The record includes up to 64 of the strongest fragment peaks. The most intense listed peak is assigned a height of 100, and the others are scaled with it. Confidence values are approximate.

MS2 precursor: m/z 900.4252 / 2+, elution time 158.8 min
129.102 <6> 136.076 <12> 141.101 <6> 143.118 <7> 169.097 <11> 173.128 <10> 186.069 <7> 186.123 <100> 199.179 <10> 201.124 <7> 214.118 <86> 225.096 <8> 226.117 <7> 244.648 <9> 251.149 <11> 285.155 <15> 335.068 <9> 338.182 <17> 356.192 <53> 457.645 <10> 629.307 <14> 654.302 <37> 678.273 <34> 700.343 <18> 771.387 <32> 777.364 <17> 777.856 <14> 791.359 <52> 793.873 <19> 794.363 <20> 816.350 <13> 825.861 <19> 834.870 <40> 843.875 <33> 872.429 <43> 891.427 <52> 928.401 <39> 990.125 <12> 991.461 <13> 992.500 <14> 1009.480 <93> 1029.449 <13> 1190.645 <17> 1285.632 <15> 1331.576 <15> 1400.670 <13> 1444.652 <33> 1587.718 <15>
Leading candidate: NVADDYIHTAAC(cam)LHSL (99%)
Formula: C77H118N22O26S
Calculated mass: 1798.8308 Da
Bond coverage: 13 of 15
Neutral mass: 1798.836 Da
Peak assignments:
| m/z | ion |
|---|---|
| 356.192 | y3 |
| 629.307 | y5 |
| 700.343 | y6 |
| 771.387 | y7 |
| 872.429 | y8 |
| 1009.480 | y9 |
| 1285.632 | y11 |
| 1400.670 | y12 |
| 793.873 | y14^2 |
| 214.118 | b2 |
| 285.155 | b3 |
| 678.273 | b6 |
| 791.359 | b7 |
| 928.401 | b8 |
| 1029.449 | b9 |
| 1331.576 | b12 |
| 1444.652 | b13 |
| 834.870 | b15^2 |
| 201.124 | y2-H2O |
| 338.182 | y3-H2O |
| 991.461 | y9-H2O |
| 825.861 | b15-H2O^2 |
| 186.123 | a2 |
| 891.427 | p-H2O^2 |
| 225.096 | int(HS) |
| 251.149 | int(IH) |
| 136.076 | Imm-Y |

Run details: The material is from Homo sapiens. Conditions of this sample: material: peripheral blood mononuclear cell nuclear extract; treatment: none (nuclear proteome); extract: nuclear extract, FASP digest; method: label-free, SAX fractionation; fraction: SAX pH 5. Precursors were fragmented using HCD.